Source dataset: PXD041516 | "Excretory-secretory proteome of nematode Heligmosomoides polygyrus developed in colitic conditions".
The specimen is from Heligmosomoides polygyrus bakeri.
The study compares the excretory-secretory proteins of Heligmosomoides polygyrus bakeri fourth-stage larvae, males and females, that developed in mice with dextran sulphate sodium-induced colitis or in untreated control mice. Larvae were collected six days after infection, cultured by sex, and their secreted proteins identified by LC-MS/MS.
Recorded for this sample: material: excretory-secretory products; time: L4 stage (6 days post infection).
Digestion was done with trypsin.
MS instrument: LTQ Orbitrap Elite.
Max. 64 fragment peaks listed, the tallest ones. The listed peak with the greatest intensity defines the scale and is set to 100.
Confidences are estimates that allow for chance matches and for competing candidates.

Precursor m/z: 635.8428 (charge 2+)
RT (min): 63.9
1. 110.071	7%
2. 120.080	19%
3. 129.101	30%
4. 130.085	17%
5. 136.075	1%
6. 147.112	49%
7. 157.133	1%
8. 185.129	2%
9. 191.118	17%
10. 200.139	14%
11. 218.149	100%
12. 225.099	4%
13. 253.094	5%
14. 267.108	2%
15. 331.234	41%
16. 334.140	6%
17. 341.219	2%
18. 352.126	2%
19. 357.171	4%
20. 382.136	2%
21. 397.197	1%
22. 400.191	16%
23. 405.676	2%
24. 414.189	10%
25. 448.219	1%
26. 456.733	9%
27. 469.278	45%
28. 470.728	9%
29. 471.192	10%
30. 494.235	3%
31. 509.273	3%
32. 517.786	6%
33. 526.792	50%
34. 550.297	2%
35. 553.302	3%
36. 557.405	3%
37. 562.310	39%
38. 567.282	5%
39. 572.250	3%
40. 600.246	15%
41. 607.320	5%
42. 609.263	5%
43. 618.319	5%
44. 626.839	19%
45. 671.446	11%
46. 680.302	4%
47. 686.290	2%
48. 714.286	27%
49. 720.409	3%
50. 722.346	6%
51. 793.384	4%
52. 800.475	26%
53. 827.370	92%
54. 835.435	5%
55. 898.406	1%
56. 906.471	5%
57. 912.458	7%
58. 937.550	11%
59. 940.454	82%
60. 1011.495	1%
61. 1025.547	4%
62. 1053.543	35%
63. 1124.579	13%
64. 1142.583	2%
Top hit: FADHENIIIAK - very strong, 99%
PTMs: none | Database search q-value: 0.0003 | Source protein: protein disulfide-isomerase (HPBE_LOCUS6202, A0A183FHF8) | Location: 450-460
Identified fragments: imm. H at 110.071; imm. F at 120.080; y1-H2O at 129.101; y1-NH3 at 130.085; y1 at 147.112; internal IA-CO at 157.133; internal IA at 185.129; a2 at 191.118; y2-H2O at 200.139; y2 at 218.149; internal DH-CO at 225.099; internal DH at 253.094; internal HE at 267.108; y3 at 331.234; b3 at 334.140; internal NII at 341.219; internal DHE at 382.136; b7-NH3^2 at 405.676; b7^2 at 414.189; y8^2 at 469.278; b8^2 at 470.728; internal HENI at 494.235; y9-H2O^2 at 517.786; y9^2 at 526.792; y10-H2O^2 at 553.302; y5 at 557.405; y10^2 at 562.310; a5 at 572.250; b5 at 600.246; parent-H2O^2 at 626.839; y6 at 671.446; a6 at 686.290; b6 at 714.286; b7 at 827.370; a8 at 912.458; y8 at 937.550; b8 at 940.454; a9 at 1025.547; b9 at 1053.543; b10 at 1124.579